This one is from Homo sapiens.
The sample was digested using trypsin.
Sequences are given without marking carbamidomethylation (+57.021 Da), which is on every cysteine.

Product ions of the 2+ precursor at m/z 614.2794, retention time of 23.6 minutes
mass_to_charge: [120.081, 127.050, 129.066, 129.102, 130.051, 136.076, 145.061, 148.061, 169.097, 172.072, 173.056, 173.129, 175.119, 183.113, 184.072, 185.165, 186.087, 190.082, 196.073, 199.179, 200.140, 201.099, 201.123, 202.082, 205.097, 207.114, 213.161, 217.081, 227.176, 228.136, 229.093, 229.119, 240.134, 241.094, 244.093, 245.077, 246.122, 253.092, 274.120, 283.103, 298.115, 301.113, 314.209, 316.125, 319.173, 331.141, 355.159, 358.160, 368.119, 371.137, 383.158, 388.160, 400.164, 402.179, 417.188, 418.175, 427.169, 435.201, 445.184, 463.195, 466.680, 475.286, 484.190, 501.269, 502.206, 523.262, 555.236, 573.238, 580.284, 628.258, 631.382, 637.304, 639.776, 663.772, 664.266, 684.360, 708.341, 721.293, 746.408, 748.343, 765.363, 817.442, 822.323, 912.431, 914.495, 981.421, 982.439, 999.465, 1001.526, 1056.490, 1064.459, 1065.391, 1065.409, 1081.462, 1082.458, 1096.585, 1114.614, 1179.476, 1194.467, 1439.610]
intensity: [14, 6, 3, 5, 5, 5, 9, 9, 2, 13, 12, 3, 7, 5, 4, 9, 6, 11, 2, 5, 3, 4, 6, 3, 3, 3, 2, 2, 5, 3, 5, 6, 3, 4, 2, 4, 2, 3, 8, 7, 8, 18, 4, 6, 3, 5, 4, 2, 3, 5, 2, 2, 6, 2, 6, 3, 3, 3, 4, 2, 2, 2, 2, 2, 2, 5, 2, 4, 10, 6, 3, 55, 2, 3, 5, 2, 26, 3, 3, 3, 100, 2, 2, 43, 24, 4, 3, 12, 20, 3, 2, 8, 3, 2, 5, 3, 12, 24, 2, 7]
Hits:
#1 GGGGSFGAGGGFGSR (near certain)
Modified residues: none
Calculated monoisotopic mass: 1226.5428 Da
Mass error: +1.1 ppm
Backbone bonds with an ion: 10 of 14
Protein match: Keratin, type II cytoskeletal 1 (KRT1, P04264)
Residues: 51-65
Protein's organism: Homo sapiens
Neutral mass: 1226.544 Da
Cleavage: one end was not made by the enzyme
Order not shown by the fragments: G11-F12, G13-S14
Peak assignments: 120.081: immonium F | 127.050: int. GS-H2O | 129.066: int. GA | 145.061: int. GS | 172.072: b3 | 175.119: y1 | 184.072: int. GGS-H2O | 186.087: int. GAG | 201.099: a4 | 202.082: int. GGS | 205.097: int. FG | 229.093: b4 | 298.115: b5-H2O | 316.125: b5 | 319.173: y3 | 435.201: a6 | 445.184: b6-H2O | 463.195: b6 | 502.206: b7-H2O | 523.262: y5 | 573.238: b8-H2O | 580.284: y6 | 637.304: y7 | 708.341: y8 | 748.343: y9-NH3 | 765.363: y9 | 912.431: y10 | 982.439: y11-NH3 | 999.465: y11 | 1056.490: y12